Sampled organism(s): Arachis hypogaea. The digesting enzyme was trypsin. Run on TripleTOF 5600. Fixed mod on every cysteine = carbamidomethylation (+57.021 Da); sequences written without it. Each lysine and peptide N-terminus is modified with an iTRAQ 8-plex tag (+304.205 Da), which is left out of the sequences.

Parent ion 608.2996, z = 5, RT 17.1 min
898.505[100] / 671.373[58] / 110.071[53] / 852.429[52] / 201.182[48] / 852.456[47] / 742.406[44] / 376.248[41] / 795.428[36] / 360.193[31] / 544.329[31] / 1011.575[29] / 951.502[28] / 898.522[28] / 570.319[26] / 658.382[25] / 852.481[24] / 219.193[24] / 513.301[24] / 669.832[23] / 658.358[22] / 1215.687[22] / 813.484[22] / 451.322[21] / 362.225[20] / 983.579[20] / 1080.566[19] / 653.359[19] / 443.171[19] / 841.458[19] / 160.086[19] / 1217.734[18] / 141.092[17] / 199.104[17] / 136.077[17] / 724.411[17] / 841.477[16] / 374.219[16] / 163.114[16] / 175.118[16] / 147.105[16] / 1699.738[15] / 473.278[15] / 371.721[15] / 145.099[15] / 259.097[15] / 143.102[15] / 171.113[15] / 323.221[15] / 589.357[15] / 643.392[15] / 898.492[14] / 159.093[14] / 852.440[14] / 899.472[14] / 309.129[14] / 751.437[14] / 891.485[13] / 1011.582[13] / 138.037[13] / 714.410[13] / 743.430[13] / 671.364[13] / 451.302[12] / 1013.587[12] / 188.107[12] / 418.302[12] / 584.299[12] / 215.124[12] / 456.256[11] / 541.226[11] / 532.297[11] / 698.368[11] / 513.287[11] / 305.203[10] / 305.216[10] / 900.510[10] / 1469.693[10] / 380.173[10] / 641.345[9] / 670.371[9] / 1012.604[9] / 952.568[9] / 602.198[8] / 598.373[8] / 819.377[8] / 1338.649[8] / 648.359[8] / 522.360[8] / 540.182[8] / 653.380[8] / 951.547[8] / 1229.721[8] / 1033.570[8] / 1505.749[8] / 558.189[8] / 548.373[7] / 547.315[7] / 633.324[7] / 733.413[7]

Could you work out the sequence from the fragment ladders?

The precursor's neutral mass is 3036.462 Da, given m/z 608.2996 and charge 5+.

y series, C-terminal end first, starting from the mass of water plus a proton (19.018):
y1 175.118: +156.100 = R
y ion 360.193: +185.075 = tentatively A + N, or G + Q, order unknown
y ion 473.278: +113.085 = L/I
y ion 544.329: +71.051 = A
y ion 658.358: +114.029 = N
y ion 795.428: +137.070 = H
y ion 852.440: +57.012 = G
y ion 951.502: +99.062 = V
y ion 1338.649: +387.147 = a gap of unknown composition
y ion 1469.693: +131.044 = M
y ion 1699.738: +230.045 = maybe D + D
Delta (MH+ - last y): 1337.73 = a gap of unknown composition

Reading from the N-terminal end, the b series starts at a proton (1.007):
b1 376.248: +375.241 = A with the terminal +304.21
b2 513.301: +137.053 = H
b3 570.319: +57.018 = G
b4 671.373: +101.054 = T
b5 742.406: +71.033 = A
b6 841.477: +99.071 = V
b7 898.505: +57.028 = G
b8 1011.582: +113.077 = L/I

Joining the ladders at b 1011.582 and y 1699.738: 327.16 = a gap of unknown composition

These singly charged ions give only part of the sequence: AHGTAVGL{327.16}{230.045}M{387.147}VGHNAL{185.075}R. Read L as L or I.

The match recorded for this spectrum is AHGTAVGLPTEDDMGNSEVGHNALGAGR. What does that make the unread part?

Gap 327.16 -> PTE (327.143)
Gap 230.045 -> DD (230.054)
Gap 387.147 -> GNSE (387.139)
Gap 185.075 -> GAG (185.080)
The peptide's calculated mass is 3036.463 Da.

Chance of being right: 0.99
Ion assignments: b7 (898.505) | b4 (671.373) | immonium H (110.071) | b5 (742.406) | b1 (376.248) | y8 (795.428) | y4 (360.193) | y6 (544.329) | y10 (951.502) | b3 (570.319) | b2 (513.301) | y14²⁺ (669.832) | y7 (658.358) | a6 (813.484) | y11 (1080.566) | b4-H2O (653.359) | b5-H2O (724.411) | b6 (841.477) | y1 (175.118) | y17 (1699.738) | y5 (473.278) | y9 (852.440) | GHN internal (309.129) | b8 (1011.582) | y12²⁺ (584.299) | y5-NH3 (456.256) | y15 (1469.693) | y7-NH3 (641.345) | y14 (1338.649)